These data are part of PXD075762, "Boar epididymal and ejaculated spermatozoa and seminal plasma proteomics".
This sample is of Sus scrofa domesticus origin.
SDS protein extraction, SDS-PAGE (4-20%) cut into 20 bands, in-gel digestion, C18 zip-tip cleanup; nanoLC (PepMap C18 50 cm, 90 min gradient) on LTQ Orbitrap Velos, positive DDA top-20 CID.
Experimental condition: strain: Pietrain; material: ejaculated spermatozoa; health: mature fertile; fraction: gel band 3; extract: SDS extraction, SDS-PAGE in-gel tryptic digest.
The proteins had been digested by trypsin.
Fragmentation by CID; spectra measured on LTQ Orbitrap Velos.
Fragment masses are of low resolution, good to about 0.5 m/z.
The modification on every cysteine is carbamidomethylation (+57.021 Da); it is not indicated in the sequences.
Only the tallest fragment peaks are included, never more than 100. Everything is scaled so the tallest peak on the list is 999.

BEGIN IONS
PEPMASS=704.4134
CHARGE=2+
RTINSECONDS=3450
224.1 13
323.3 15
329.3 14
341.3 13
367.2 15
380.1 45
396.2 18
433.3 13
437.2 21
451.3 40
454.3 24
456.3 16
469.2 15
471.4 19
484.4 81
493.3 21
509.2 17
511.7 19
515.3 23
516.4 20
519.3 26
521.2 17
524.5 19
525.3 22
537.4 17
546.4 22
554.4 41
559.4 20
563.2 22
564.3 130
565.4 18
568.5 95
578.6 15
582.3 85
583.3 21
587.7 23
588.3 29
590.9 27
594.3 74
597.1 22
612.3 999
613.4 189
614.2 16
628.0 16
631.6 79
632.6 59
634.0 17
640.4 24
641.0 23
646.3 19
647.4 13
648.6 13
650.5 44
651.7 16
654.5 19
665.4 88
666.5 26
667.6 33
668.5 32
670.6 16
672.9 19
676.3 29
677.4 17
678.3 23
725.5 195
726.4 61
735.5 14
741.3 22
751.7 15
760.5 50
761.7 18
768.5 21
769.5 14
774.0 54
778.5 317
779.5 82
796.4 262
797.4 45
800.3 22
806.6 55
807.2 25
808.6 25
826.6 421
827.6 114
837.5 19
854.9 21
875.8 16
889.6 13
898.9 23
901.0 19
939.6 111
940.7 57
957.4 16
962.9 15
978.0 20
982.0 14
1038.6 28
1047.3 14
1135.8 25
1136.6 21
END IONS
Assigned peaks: y5 = 515.3, y6 = 612.3, y7 = 725.5, y8 = 826.6, y9 = 939.6, y10 = 1038.6, y11 = 1135.8, y11++ = 568.5, y13++ = 640.4, b7 = 582.3, b9 = 796.4, y6-H2O = 594.3, b6-H2O = 451.3, b7-H2O = 564.3, b8-H2O = 665.4, b9-H2O = 778.5, a7 = 554.4, a9 = 768.5, b7-H2O 13C = 565.4, b7 13C = 583.3, y6 13C = 613.4, b8-H2O 13C = 666.5, y7 13C = 726.4, b9-H2O 13C = 779.5, b9 13C = 797.4, y8 13C = 827.6, y9 13C = 940.7, y11 13C = 1136.6
Best match: GASGPVLTLPPGTLK
Est. probability: 99%
Mods: none
Elemental formula: C64H110N16O19
Share of listed intensity explained: 68%
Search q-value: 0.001
Precursor neutral mass: 1406.812 Da
Order not fixed by the main ion series: G1-A2, S3-G4, P11-K15